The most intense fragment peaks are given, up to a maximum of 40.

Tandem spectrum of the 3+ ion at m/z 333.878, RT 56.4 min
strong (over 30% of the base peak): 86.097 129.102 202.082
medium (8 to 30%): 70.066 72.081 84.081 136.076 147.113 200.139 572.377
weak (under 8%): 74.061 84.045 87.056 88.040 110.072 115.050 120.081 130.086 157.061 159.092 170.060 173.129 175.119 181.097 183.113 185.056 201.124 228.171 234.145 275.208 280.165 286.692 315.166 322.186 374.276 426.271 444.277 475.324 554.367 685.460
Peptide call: ISNLPTVKK, probability 99%
PTMs: none | Elemental formula: C45H82N12O13 | Calculated monoisotopic mass: 998.6124 Da | Intensity explained: 82% | Neutral mass: 998.612 Da | Residues the ladder does not order: I1-S2
Assigned peaks: {"70.066": "P immonium", "72.081": "V immonium", "74.061": "y1^2", "84.081": "K-NH3 immonium", "86.097": "L/I immonium", "87.056": "N immonium", "129.102": "y1-H2O", "130.086": "y1-NH3", "147.113": "y1", "173.129": "a2", "183.113": "b2-H2O", "201.124": "b2", "202.082": "int(SN)", "228.171": "int(VK)", "275.208": "y2", "286.692": "y5^2", "315.166": "b3", "374.276": "y3", "426.271": "int(PTVK)", "475.324": "y4", "554.367": "y5-H2O", "572.377": "y5", "685.460": "y6"}

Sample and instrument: Origin (species): Homo sapiens. Experimental condition: material: high-grade serous ovarian tumour tissue; clinical group: high-grade serous ovarian cancer. The digesting enzyme was trypsin. MS2 fragmentation method: HCD.